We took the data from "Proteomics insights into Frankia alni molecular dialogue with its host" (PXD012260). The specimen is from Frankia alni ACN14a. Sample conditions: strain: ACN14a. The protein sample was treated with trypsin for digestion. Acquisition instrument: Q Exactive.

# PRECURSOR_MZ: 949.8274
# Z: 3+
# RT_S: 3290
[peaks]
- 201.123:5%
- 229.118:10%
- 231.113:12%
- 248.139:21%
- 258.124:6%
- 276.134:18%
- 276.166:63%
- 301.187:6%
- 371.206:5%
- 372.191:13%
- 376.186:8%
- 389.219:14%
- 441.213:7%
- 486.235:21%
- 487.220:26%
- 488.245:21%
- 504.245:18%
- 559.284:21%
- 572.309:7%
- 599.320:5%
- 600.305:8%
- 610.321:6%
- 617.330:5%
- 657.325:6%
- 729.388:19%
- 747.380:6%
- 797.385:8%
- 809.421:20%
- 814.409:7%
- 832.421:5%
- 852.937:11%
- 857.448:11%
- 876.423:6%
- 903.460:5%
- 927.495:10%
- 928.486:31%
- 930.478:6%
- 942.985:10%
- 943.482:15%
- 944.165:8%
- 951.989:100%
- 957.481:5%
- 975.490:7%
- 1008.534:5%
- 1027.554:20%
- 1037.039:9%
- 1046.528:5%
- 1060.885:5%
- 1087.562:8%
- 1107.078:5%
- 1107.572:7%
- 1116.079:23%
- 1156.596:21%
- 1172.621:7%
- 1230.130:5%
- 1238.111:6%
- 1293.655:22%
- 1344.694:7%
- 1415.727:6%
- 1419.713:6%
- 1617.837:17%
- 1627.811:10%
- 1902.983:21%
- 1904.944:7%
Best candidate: QFLDIGTGIPTSPNLHEVAQGIAPDTR, probability 55%; alternatively QFLDIGTGIPTSPNLHEVAQAVAPDTR, probability 40%
The fragments do not clearly separate these candidates.
Measured neutral mass: 2846.460 Da
Interpreted peaks, assuming the first: 276.166: y2; 488.245: y4; 559.284: y5; 729.388: y7; 857.448: y8; 928.486: y9; 1027.554: y10; 1156.596: y11; 1293.655: y12; 1617.837: y15; 809.421: y15^2; 852.937: y16^2; 903.460: y17^2; 1902.983: y18; 951.989: y18^2; 1008.534: y19^2; 1037.039: y20^2; 1087.562: y21^2; 1116.079: y22^2; 1172.621: y23^2; 1230.130: y24^2; 276.134: b2; 389.219: b3; 504.245: b4; 617.330: b5; 832.421: b8; 942.985: y18-18^2; 943.482: y18-17^2; 1107.078: y22-18^2; 1107.572: y22-17^2; 258.124: b2-18; 371.206: b3-18; 372.191: b3-17; 486.235: b4-18; 487.220: b4-17; 599.320: b5-18; 600.305: b5-17; 657.325: b6-17; 814.409: b8-18; 927.495: b9-18; 248.139: a2; 201.123: LD-28 internal; 229.118: LD internal; 376.186: FLD internal; 610.321: PTSPNL internal